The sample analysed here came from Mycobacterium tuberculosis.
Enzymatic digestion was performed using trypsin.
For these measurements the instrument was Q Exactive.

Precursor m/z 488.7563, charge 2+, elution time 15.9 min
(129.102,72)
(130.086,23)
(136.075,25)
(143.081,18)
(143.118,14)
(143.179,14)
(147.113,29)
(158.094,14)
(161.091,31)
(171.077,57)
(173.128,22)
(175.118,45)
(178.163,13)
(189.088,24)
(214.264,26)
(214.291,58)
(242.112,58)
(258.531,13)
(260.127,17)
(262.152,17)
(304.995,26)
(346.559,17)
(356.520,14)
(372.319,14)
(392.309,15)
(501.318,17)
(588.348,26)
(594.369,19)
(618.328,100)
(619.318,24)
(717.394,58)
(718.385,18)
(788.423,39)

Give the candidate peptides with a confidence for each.
TSAVSENLR (confidence 99%)

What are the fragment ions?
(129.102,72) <?>
(130.086,23) <?>
(136.075,25) <?>
(143.081,18) <?>
(143.118,14) <?>
(143.179,14) <?>
(147.113,29) <?>
(158.094,14) <y1-NH3>
(161.091,31) <a2>
(171.077,57) <b2-H2O>
(173.128,22) <?>
(175.118,45) <y1>
(178.163,13) <?>
(189.088,24) <b2>
(214.264,26) <?>
(214.291,58) <?>
(242.112,58) <b3-H2O>
(258.531,13) <?>
(260.127,17) <b3>
(262.152,17) <?>
(304.995,26) <?>
(346.559,17) <?>
(356.520,14) <?>
(372.319,14) <?>
(392.309,15) <?>
(501.318,17) <?>
(588.348,26) <?>
(594.369,19) <?>
(618.328,100) <y5>
(619.318,24) <?>
(717.394,58) <y6>
(718.385,18) <?>
(788.423,39) <y7>

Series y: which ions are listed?
y1, y5, y6 and y7.